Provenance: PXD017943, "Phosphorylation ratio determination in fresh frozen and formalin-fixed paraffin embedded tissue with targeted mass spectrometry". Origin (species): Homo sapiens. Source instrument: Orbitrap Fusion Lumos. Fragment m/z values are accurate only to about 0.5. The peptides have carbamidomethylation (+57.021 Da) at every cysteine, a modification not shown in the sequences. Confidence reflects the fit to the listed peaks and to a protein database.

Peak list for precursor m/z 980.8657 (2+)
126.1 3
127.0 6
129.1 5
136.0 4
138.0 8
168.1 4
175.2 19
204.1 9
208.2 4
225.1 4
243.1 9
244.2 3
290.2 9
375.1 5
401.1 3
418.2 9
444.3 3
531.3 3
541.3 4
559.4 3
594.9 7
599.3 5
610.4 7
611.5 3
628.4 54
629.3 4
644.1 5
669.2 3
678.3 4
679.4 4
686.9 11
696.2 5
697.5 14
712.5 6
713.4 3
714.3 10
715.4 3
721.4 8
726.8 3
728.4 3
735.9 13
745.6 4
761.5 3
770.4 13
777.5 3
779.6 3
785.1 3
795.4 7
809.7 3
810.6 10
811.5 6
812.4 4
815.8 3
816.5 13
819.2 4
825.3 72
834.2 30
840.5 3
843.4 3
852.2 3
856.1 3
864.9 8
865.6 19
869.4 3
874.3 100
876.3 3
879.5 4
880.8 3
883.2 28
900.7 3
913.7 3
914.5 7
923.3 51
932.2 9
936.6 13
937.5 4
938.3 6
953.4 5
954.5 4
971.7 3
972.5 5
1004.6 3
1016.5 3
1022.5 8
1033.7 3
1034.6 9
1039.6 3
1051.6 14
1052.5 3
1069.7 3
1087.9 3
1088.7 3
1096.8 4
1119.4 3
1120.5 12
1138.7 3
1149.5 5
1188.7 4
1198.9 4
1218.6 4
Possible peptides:
1. QPS[Phospho]PS[Phospho]HDGSLS[Phospho]PLQDR (prob. 65%)
2. QPS[Phospho]PSHDGS[Phospho]LS[Phospho]PLQDR (prob. 30%)
Protein: Protein phosphatase 1 regulatory subunit 14A (PPP1R14A, Q96A00); Position in protein: 126-141; Taxon: Homo sapiens; Measured neutral mass: 1959.717 Da
Fragment annotation under the best match:
628.4	y5
175.2	y1
697.5	y6-H3PO4
735.9	y13-H3PO4++
810.6	y7-H3PO4
1034.6	y9-H2O
290.2	y2
418.2	y3
932.2	precursor-H3PO4++
795.4	y6
610.4	y5-H2O
375.1	b3-H2O
696.2	b6-H3PO4
208.2	b2-H2O
611.5	y5-H2O isotope
531.3	y4
1069.7	y10-H3PO4
559.4	b5-H3PO4